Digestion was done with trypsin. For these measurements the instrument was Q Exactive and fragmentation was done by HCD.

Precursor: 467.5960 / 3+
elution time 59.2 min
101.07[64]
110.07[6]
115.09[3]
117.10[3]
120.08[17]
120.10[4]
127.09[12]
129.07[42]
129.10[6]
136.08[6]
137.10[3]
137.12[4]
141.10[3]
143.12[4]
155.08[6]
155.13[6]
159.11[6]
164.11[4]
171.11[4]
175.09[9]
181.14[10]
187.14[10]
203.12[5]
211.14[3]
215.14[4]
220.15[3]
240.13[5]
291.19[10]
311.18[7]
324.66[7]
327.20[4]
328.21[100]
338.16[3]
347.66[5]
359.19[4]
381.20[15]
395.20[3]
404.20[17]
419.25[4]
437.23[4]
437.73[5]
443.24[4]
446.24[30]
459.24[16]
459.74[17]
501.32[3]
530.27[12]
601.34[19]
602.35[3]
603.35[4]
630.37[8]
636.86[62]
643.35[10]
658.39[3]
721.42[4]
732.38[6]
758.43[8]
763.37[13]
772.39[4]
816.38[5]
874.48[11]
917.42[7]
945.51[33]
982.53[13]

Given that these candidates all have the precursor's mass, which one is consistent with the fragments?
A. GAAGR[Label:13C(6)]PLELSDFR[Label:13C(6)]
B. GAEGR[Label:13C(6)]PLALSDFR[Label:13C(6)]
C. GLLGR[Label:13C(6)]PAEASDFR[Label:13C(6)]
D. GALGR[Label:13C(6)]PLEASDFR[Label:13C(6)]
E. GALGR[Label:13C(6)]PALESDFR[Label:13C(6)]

Best fit: A
Counting the matched b and y ions gives 12 for A, 8 for B, 5 for C, 6 for D and 7 for E.

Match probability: 99%
Annotation: 101.07 [a2] | 120.08 [imm F] | 129.07 [b2] | 164.11 [y1-17] | 181.14 [y1] | 211.14 [internal PL] | 220.15 [internal GR[Label:13C(6)]] | 291.19 [internal AGR[Label:13C(6)]] | 311.18 [y2-17] | 328.21 [y2] | 419.25 [b5] | 443.24 [y3] | 530.27 [y4] | 601.34 [y10^2] | 636.86 [y11^2] | 643.35 [y5] | 758.43 [b8] | 772.39 [y6] | 982.53 [y8]